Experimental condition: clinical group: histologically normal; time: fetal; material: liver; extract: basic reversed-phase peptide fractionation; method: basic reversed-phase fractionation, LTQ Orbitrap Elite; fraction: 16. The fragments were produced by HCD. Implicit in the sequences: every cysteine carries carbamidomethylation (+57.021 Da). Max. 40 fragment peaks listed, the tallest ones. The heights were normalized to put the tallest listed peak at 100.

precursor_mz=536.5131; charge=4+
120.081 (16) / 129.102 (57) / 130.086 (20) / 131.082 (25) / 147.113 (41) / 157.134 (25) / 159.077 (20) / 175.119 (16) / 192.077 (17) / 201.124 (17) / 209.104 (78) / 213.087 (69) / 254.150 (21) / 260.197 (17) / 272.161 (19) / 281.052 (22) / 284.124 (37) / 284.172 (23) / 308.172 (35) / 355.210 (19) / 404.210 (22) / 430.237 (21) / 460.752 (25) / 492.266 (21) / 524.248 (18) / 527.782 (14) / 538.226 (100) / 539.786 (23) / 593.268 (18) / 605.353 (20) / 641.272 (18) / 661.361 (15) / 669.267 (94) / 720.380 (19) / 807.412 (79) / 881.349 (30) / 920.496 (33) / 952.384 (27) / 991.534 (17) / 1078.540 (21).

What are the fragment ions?
y1-H2O (129.10); y1-NH3 (130.09); internal SA-CO (131.08); y1 (147.11); internal SA (159.08); internal LS (201.12); b2 (209.10); internal PN[Deamidated] (213.09); internal ALS-H2O (254.15); internal ALS (272.16); internal PN[Deamidated]A (284.12); y2 (284.17); b3 (308.17); y3 (355.21); y7^2+ (404.21); y8^2+ (460.75); y4 (492.27); b5 (538.23); y10^2+ (539.79); y5 (605.35); a6 (641.27); b6 (669.27); y6 (720.38); y7 (807.41); b8 (881.35); y8 (920.50); b9 (952.38); y9 (991.53)

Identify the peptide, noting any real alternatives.
AHVDDMPN[Deamidated]ALSALSDLHAHK
Confidence: confident, 99%

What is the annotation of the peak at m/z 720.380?
Ion: y6. m/z: 720.380. Corresponds to the last 6 residues (DLHAHK), charge 1+.